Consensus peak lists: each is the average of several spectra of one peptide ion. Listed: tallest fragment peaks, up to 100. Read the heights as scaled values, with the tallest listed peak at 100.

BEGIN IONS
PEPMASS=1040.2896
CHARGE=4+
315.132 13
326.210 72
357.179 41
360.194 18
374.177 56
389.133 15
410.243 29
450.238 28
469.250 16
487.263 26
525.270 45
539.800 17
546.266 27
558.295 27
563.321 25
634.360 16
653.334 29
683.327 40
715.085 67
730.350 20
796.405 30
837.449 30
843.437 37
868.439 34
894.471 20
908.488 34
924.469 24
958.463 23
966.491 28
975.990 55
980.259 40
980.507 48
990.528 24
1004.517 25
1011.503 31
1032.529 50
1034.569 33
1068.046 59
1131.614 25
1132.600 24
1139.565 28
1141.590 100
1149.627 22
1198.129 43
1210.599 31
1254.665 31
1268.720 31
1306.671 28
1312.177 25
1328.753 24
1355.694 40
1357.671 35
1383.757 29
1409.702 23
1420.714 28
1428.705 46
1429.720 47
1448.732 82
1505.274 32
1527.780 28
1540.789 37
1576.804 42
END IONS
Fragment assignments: 546.266 -> y4 | 683.327 -> y5 +H | 796.405 -> y6 +L | 924.469 -> y7 +Q | 1011.503 -> y8 +S | 1139.565 -> y9 +Q | 1210.599 -> y10 +A | 1357.671 -> y11 +F | 1428.705 -> y12 +A | 1527.780 -> y13 +V | 868.439 -> y15++ +HA | 975.990 -> y17++ +SQ | 1032.529 -> y18++ +L | 1068.046 -> y19++ +A | 1141.590 -> y20++ +F | 1198.129 -> y21++ +L | 1254.665 -> y22++ +L | 1312.177 -> y23++ +D | 1355.694 -> y24++ +S | 1505.274 -> y27++ +LGE | 1540.789 -> y28++ +A | 894.471 -> b8 | 1149.627 -> b11 +LAA | 450.238 -> b4-NH3 | 563.321 -> b5-NH3 | 634.360 -> b6-NH3 | 990.528 -> b9-NH3 | 1132.600 -> b11-NH3 | 315.132 -> ADQ internal | 357.179 -> DQL internal | 389.133 -> GESD internal | 410.243 -> PQLA internal | 525.270 -> PQLAD internal | 653.334 -> PQLADQ internal | 1429.720 -> y12 isotope
Candidate: QLPQLADQLAALGESDLLFALSQHAVAFAQSQLHQQDR
Probability correct: 99%
Elemental formula: C183H289N53O58; Protein: Uroporphyrinogen-III synthase (hemD, P09126)

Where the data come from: organism=Escherichia coli. These are HCD spectra.